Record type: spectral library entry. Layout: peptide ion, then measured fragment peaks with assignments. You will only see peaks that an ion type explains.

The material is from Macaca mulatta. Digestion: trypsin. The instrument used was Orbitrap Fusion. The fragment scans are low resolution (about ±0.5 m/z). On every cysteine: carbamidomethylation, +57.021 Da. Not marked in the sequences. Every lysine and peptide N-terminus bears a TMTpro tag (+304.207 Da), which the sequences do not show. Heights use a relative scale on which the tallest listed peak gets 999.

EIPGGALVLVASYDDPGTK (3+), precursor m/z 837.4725
451.35 211 y1
452.24 28 y1 isotope
521.30 287 b8^2
547.32 189 b2
550.34 31 y7^2
552.26 175 y2
553.21 34 y2 isotope
577.85 429 b9^2
593.84 27 y8^2
609.41 43 y3
627.38 644 b10^2
662.94 579 b11^2
688.40 104 y4-H2O
697.40 251 b12-H2O^2
706.46 999 y4
778.96 640 b13-H2O^2
801.48 57 a6
821.46 231 y5
822.43 95 y5 isotope
829.45 39 b6
902.97 31 b15^2
918.57 69 y6-H2O
936.52 496 y6
937.45 198 y6 isotope
971.01 25 b17-H2O^2
1041.62 143 b8
1042.65 61 b8 isotope
1081.60 39 y7-H2O
1099.55 172 y7
1100.61 88 y7 isotope
1154.76 81 b9
1155.69 56 b9 isotope
1186.65 228 y8
1187.58 65 y8 isotope
1253.76 135 b10
1254.85 119 b10 isotope
1257.62 65 y9
1324.81 55 b11
1356.76 26 y10
1805.01 55 b15
1806.03 41 b15 isotope
Assignment confidence: confident

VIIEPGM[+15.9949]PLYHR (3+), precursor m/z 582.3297
404.25 24 b1
475.26 63 y3
493.77 995 y8^2
517.41 173 b2
518.35 19 b2 isotope
558.28 36 y9^2
588.48 29 y4
630.46 514 b3
631.42 256 b3 isotope
685.46 358 y5
759.58 999 b4
760.58 269 b4 isotope
785.96 27 b11^2
832.44 26 y6
889.44 31 y7
913.62 34 b6
986.59 145 y8
987.53 54 y8 isotope
1060.71 34 b7
1061.61 25 b7 isotope
Assignment confidence: confident

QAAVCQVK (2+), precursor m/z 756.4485
405.33 68 a1
433.27 496 b1
451.31 977 y1
452.29 128 y1 isotope
504.36 398 b2
547.33 77 a3
550.45 273 y2
551.31 86 y2 isotope
575.41 628 b3
576.33 108 b3 isotope
661.51 86 y3-NH3
674.46 928 b4
678.51 340 y3
679.55 56 y3 isotope
747.44 217 prec-H2O^2
821.54 104 y4-NH3
834.57 333 b5
835.77 160 b5 isotope
838.52 999 y4
839.43 188 y4 isotope
937.57 486 y5
938.59 94 y5 isotope
962.60 434 b6
1008.68 478 y6
1009.65 117 y6 isotope
1061.70 839 b7
1079.68 889 y7
1080.71 212 y7 isotope
Assignment confidence: confident

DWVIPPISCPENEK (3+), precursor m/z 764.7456
451.34 113 y1
452.35 35 y1 isotope
460.78 104 y5^2
540.81 54 y6^2
580.39 32 y2
584.34 47 y7^2
694.38 25 y3
705.38 67 b3
737.95 974 y10^2
794.46 29 y11^2
818.54 999 b4
819.51 226 b4 isotope
920.51 137 y5
1080.58 21 y6
1125.68 73 b7
1126.70 27 b7 isotope
1167.68 42 y7
1168.68 14 y7 isotope
1212.83 22 b8
1372.81 64 b9
1373.76 29 b9 isotope
Assignment confidence: confident